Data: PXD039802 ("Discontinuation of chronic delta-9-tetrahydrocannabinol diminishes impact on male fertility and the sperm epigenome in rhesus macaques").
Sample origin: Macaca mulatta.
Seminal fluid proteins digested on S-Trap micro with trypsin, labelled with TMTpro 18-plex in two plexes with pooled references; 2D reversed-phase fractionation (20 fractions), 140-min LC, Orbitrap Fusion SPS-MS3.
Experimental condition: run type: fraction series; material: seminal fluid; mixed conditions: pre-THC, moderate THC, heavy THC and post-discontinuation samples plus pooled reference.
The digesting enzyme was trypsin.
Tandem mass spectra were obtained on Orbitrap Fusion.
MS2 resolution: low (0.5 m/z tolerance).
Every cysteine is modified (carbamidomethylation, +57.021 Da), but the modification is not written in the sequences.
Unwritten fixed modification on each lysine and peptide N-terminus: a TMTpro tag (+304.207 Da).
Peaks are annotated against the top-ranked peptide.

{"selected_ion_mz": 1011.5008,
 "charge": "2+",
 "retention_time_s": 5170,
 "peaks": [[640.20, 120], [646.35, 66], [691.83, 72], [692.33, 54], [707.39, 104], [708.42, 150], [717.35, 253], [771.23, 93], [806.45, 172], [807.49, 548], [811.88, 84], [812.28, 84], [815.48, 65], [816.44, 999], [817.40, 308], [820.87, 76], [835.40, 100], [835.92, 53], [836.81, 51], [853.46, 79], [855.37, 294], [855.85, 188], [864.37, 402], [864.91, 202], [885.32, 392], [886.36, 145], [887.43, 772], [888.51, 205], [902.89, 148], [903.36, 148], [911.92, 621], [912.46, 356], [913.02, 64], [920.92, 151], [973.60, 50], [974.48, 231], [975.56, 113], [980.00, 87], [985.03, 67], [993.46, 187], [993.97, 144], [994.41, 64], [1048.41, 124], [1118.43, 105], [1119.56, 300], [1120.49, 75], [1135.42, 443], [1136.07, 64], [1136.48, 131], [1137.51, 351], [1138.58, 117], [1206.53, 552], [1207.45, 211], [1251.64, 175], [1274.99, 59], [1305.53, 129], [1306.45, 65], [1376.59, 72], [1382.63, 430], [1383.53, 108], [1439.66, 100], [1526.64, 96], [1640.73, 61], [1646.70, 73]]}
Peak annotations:
| m/z | ion |
|---|---|
| 816.44 | b6 |
| 887.43 | b7 |
| 1206.53 | y11 |
| 1135.42 | y10 |
| 1382.63 | b11 |
| 885.32 | y8 |
| 1137.51 | b9 |
| 817.40 | b6 13C |
| 1119.56 | b9-H2O |
| 717.35 | b5 |
| 974.48 | b8 |
| 1207.45 | y11 13C |
| 888.51 | b7 13C |
| 1251.64 | b10 |
| 886.36 | y8 13C |
| 1305.53 | y12 |
| 1048.41 | y9 |
| 640.20 | y6 |
| 1138.58 | b9 13C |
| 975.56 | b8 13C |
| 1383.53 | b11 13C |
| 1118.43 | y10-NH3 |
| 1439.66 | b12 |
| 1526.64 | b13 |
| 771.23 | y7 |
| 1646.70 | y16 |
| 1376.59 | y13 |
| 646.35 | b4 |
| 1306.45 | y12 13C |
| 1640.73 | b14 |
ID: AAQAAVASYNMGSNSLY
Confidence: 0.99
Also possible: none
Molecular formula: C81[13C]7H137N21[15N]2O29S
Calculated monoisotopic mass: 2020.9849 Da
Mass error: +1.1 ppm
Explained intensity: 58%
Bonds covered: 12 of 16
Measured neutral mass: 2020.987 Da
Order not fixed by the main ion series: A2-A4, S15-Y17